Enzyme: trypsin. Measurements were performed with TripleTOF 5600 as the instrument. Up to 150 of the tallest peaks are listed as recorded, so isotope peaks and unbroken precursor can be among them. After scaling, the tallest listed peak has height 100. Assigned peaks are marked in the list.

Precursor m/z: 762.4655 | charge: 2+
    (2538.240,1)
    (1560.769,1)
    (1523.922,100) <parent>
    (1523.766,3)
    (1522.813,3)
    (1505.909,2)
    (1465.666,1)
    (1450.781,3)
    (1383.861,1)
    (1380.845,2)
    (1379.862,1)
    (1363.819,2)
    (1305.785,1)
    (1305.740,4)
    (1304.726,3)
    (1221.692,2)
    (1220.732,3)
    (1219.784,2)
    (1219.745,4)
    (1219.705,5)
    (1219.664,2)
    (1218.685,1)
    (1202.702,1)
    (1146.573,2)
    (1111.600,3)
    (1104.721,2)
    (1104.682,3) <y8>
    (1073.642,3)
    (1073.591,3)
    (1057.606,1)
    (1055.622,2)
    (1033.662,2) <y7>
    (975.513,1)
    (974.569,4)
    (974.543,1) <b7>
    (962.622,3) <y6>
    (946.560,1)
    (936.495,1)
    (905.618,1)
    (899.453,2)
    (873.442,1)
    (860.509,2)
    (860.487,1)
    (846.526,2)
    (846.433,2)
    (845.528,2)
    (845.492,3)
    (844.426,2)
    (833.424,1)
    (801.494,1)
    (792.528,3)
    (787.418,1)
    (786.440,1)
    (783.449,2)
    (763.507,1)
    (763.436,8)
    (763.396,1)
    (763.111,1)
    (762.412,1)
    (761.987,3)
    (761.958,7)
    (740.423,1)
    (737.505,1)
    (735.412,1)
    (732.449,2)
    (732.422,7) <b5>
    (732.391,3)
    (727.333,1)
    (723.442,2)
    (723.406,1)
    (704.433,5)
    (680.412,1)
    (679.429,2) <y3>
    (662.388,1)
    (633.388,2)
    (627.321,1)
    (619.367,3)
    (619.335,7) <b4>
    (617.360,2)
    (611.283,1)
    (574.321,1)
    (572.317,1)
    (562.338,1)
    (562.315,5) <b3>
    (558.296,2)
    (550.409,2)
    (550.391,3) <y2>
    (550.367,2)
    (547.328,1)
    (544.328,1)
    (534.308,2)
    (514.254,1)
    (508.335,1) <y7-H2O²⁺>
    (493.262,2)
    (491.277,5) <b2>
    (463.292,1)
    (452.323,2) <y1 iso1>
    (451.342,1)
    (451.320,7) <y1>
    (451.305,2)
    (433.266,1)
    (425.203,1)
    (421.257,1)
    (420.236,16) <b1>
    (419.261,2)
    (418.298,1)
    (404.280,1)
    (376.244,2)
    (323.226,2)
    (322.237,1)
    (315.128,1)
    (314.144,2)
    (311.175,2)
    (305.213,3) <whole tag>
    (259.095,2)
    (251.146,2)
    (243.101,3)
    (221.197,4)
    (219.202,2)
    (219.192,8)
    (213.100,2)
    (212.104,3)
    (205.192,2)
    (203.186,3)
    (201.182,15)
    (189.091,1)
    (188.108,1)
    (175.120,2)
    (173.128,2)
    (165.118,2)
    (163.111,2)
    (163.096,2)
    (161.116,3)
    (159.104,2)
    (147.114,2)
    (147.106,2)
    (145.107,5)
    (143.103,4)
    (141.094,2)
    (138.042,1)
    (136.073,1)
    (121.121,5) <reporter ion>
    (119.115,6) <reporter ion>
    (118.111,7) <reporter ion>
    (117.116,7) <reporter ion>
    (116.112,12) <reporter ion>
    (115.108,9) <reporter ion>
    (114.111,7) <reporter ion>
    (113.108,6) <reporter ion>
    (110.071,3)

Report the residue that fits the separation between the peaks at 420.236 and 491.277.
The step is 71.041; alanine (A) has residue mass 71.037 and matches it.

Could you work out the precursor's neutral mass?
First m/z − 1.00728, then × 2: 1522.916 Da.

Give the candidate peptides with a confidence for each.
#1 [iTRAQ8plex]-DAAGIIEVK[iTRAQ8plex]	very high, 99%

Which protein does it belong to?
DUF7906 domain-containing protein (Ahy_A05g023431, A0A445D3H3), residues 364 to 372.

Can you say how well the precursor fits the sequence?
Since the calculated m/z is 762.4663, the error works out to -1.0 ppm.

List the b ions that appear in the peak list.
b1, b2, b3, b4, b5 and b7.

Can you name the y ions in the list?
y1, y2, y3, y6, y7 and y8.